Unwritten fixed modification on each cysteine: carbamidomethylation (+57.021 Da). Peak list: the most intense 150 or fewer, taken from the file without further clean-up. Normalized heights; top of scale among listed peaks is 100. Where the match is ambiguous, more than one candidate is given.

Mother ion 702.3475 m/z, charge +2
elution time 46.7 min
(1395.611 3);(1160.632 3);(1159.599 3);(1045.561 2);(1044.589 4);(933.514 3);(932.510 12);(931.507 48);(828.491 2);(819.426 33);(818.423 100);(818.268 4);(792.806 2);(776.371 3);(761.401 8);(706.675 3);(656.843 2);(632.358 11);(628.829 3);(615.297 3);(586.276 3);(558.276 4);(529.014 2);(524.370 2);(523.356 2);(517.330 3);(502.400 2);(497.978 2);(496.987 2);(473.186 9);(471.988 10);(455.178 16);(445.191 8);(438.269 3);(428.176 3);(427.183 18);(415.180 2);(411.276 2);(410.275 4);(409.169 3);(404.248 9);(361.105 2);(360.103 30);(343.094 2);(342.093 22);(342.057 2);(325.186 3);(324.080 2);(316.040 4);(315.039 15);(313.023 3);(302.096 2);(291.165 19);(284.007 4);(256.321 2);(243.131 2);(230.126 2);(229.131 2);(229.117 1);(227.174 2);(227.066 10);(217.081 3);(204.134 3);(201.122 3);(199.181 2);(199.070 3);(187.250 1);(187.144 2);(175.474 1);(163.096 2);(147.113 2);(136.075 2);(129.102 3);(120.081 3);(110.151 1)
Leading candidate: EDDLLGEDLLSGK
Est. probability: 99%
Modifications: none
Mass error: -1.6 ppm
Explained intensity: 72%
Backbone bonds with an ion: 10 of 12
Measured neutral mass: 1402.680 Da
What each peak is: y1-18 129.10; y1 147.11; int LL-28 199.18; int LS 201.12; y2 204.13; a2 217.08; b2-18 227.07; int LL 227.17; int DL 229.12; y3 291.17; int GED 302.10; b3-18 342.09; b3-18 13C 343.09; b3 360.10; b3 13C 361.11; y4 404.25; int LGED 415.18; a4 445.19; b4-18 455.18; b4 473.19; y5 517.33; y6 632.36; y7 761.40; y8 818.42; y8 13C 819.43; y9 931.51; y9 13C 932.51; y9 13C2 933.51; y10 1044.59

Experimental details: The sample comes from Homo sapiens. Spectra were acquired by HCD fragmentation.